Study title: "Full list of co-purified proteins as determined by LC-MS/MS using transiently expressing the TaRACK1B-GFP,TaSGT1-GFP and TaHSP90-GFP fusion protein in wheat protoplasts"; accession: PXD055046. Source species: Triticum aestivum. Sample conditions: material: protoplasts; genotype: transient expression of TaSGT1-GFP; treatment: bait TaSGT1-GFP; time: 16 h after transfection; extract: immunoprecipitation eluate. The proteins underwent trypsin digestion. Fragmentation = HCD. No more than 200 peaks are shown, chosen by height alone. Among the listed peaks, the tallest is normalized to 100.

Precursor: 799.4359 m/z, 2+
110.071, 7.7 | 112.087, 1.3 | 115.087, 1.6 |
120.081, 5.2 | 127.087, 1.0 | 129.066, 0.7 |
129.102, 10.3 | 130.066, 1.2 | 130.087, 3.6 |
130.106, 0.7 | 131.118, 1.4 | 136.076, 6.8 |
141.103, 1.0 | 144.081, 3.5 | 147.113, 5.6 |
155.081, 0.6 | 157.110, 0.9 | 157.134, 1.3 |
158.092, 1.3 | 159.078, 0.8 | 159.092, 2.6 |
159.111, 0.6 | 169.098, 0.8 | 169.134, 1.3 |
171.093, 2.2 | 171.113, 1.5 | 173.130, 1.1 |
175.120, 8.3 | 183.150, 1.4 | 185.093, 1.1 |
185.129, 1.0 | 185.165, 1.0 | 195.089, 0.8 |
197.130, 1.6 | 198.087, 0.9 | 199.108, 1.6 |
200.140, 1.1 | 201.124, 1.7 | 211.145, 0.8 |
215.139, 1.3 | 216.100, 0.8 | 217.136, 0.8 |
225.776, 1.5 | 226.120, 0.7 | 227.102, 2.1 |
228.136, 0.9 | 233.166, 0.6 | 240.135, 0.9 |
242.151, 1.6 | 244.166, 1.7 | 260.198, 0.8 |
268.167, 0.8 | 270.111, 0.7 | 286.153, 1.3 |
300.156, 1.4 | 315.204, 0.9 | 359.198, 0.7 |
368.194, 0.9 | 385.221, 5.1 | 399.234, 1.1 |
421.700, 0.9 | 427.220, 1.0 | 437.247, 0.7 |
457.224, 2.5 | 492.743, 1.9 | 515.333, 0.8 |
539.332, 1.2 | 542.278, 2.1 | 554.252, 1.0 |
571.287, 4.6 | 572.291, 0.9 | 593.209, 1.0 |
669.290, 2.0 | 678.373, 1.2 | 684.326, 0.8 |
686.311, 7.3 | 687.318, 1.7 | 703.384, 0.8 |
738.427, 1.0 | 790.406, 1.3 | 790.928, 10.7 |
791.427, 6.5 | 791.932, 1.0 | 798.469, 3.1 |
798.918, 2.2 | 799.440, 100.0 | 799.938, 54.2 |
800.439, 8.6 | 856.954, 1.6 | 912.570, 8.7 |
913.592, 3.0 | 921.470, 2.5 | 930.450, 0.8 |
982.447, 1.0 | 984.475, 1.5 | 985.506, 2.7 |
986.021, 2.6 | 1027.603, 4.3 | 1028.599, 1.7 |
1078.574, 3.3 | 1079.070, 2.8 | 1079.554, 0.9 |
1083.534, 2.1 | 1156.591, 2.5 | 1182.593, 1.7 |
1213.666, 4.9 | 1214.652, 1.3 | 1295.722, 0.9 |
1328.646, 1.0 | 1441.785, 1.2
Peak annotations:
y1 +R: 175.120
y5: 515.333
y10: 912.570
y11 +D: 1027.603
y13 +AD: 1213.666
y15 +LD: 1441.785
b3 +RLD: 385.221
b5 +AD: 571.287
b6 +D: 686.311
b8++ +GV: 421.700
b9++ +A: 457.224
b10 +A: 984.475
b10++: 492.743
b11 +V: 1083.534
b11++: 542.278
b12 +V: 1182.593
b13 +L: 1295.722
y1-H2O: 157.110
y1-NH3: 158.092
y3-NH3: 286.153
y4-NH3: 399.234
b3-NH3: 368.194
b5-NH3: 554.252
b6-NH3: 669.290
b15-H2O++: 703.384
precursor-NH3++: 790.928
precursor++: 799.440
internal GVA: 228.136
internal VAA: 242.151
internal LDA: 300.156
R-NH3 immonium: 112.087
b5 M+1: 572.291
b6 M+1: 687.318
precursor-NH3++ M+1: 791.427
precursor-NH3++ M+2: 791.932
precursor++ M+1: 799.938
precursor++ M+2: 800.439
y11 M+1: 1028.599
Proposed peptide: RLDADDGVAAVVLAGR - very high, 99%
Error: -0.7 ppm
Intensity explained: 67%
Backbone bonds with an ion: 11 of 15
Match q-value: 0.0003